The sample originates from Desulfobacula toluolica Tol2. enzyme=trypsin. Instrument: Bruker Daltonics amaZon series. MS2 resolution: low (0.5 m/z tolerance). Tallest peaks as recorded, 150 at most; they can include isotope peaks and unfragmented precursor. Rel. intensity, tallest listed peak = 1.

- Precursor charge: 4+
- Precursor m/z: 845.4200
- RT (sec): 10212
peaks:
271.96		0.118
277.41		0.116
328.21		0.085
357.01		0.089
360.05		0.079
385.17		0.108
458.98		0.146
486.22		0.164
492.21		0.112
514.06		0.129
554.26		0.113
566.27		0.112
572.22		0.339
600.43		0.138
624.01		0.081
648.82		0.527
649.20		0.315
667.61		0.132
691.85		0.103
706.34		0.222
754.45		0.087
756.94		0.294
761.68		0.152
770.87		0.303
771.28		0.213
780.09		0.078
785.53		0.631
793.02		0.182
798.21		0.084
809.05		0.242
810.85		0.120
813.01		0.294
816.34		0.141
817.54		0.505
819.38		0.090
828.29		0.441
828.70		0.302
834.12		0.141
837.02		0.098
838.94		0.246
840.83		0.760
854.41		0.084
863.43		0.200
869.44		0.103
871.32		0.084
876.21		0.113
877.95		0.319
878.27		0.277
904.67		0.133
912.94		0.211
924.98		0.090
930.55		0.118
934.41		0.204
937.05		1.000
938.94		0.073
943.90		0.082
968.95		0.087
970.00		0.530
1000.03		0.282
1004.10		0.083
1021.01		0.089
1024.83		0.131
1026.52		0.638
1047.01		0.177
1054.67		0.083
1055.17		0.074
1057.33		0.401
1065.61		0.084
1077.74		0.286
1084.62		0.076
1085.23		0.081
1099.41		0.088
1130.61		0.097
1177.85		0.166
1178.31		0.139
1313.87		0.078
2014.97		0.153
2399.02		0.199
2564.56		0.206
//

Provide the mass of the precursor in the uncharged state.
Taking the proton mass 1.00728 off the m/z and then multiplying by 4 gives 3377.651 Da.

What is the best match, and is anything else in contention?
IPFDVPFPLPEEMLVDENGKELDAEAQHAK
Confidence: 99%
Other candidates: none

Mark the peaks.
554.26 → y5+
754.45 → y7+ +AE
869.44 → y8+ +D
648.82 → y12++
770.87 → y14++ +EN
828.29 → y15++ +D
934.41 → y17++ +LV
785.53 → y21+++
1057.33 → y28+++
572.22 → b5+
816.34 → b7+ +PF
1026.52 → b9+ +PL
863.43 → b15++
1054.67 → b28+++
924.98 → y17-H2O++
1055.17 → y19-H2O++
819.38 → y15-NH3++ or y15-H2O++
840.83 → precursor-H2O++++

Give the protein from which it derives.
QmoB: predicted quinone interacting membrane bound oxidoreductase, subunit B (qmoB, K0NFV0), residues 250 to 279.

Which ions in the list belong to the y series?
y5, y7, y8, y12, y14, y15, y17, y21 and y28.

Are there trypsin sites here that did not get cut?
1, on the C-terminal side of K20.

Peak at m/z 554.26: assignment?
The peak at m/z 554.26 is the ion y5+, which here means the last 5 residues (AQHAK), charge 1+.